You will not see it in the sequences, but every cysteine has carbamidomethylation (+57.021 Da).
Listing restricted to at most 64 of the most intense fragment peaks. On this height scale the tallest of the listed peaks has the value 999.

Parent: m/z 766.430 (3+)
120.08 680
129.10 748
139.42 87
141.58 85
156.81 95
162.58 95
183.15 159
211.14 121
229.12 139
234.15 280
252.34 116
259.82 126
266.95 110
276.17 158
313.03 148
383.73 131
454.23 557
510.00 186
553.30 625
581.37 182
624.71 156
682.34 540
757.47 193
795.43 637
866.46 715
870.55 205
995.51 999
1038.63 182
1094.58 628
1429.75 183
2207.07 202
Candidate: FKIPISALVSFVEALEVGYSK
Reliability: very strong
Modifications: none
Formula: C110H173N23O30
Calculated mass: 2296.2719 Da
Explained intensity: 82%
From protein: Dual specificity calcium/calmodulin-dependent 3',5'-cyclic nucleotide phosphodiesterase 1C (PDE1C, Q14123)
Taxon: Homo sapiens
Measured neutral mass: 2296.268 Da
Order not shown by the fragments: F1-K2, I3-A7, V9-F11, G18-Y19, S20-K21
Fragment matches: 234.15 = y2 | 454.23 = y4 | 553.30 = y5 | 682.34 = y6 | 795.43 = y7 | 866.46 = y8 | 995.51 = y9 | 1094.58 = y10 | 276.17 = b2 | 757.47 = b7 | 870.55 = b8 | 129.10 = y1-H2O | 1038.63 = b10-H2O | 183.15 = internal-IP-CO | 211.14 = internal-IP | 229.12 = internal-VE | 581.37 = internal-PISALV | 120.08 = imm F

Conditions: Origin (species): Homo sapiens. Protease used: trypsin. Fragmentation was carried out by HCD.